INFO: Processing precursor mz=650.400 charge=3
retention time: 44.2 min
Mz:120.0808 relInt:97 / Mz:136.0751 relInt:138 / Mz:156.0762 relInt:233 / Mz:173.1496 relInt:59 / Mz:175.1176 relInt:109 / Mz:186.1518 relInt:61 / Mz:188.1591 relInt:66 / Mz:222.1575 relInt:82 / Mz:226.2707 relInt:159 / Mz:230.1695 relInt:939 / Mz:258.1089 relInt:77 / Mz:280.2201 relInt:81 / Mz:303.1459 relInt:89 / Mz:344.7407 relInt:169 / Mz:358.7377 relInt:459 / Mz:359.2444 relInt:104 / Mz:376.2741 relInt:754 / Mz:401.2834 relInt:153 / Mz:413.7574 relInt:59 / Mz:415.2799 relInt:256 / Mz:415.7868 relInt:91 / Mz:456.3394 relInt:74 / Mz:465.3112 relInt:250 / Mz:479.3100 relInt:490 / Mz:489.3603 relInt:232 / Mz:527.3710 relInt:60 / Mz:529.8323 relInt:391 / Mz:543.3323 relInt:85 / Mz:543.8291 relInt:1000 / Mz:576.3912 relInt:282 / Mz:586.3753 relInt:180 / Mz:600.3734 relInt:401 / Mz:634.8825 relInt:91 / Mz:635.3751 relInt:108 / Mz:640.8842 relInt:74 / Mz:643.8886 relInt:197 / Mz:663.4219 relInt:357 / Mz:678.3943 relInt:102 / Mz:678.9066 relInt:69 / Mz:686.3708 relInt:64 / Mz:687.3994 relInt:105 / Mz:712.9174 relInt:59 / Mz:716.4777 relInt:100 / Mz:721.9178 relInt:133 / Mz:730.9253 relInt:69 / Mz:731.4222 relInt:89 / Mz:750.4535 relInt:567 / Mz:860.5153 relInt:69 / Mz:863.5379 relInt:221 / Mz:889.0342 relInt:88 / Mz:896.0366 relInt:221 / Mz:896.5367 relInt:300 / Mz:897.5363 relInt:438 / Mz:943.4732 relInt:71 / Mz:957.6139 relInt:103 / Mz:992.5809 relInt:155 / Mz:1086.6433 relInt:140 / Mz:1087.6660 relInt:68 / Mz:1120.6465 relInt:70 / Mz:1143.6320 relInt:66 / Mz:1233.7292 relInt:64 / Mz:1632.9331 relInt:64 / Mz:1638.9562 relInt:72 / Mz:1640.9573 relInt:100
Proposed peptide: [+229.1629]-K[+229.1629]ELQELSSSIK[+229.1629] [0.99]
Formula: C78[13C]12H156N17[15N]3O26 | Theoretical neutral mass: 1948.1813 Da | Bonds covered: 9 of 10 | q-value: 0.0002 | Neutral mass: 1948.178 Da
Matched peaks: 230.1695 is cleaved tag, 258.1089 is internal QE, 358.7377 is b2++, 359.2444 is y1-NH3, 376.2741 is y1, 415.2799 is b3++, 479.3100 is b4++, 489.3603 is y2, 543.8291 is b5++, 576.3912 is y3, 600.3734 is b6++, 634.8825 is b7-H2O++, 635.3751 is b7-NH3++, 643.8886 is b7++, 663.4219 is y4, 678.3943 is b8-H2O++, 687.3994 is b8++, 716.4777 is b2, 721.9178 is b9-H2O++, 730.9253 is b9++, 731.4222 is b9++ iso1, 750.4535 is y5, 863.5379 is y6, 957.6139 is b4, 992.5809 is y7, 1086.6433 is b5, 1120.6465 is y8, 1233.7292 is y9

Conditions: The origin of the sample is Homo sapiens. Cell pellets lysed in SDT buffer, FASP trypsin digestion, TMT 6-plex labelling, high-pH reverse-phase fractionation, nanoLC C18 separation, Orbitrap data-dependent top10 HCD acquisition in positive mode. Experimental condition: strain: SaOS-2; material: osteosarcoma cells; tmt mix: MST4 overexpression and empty vector control, three replicates each. Proteolysis was carried out with trypsin. Precursors were fragmented using HCD; instrument: Orbitrap Fusion.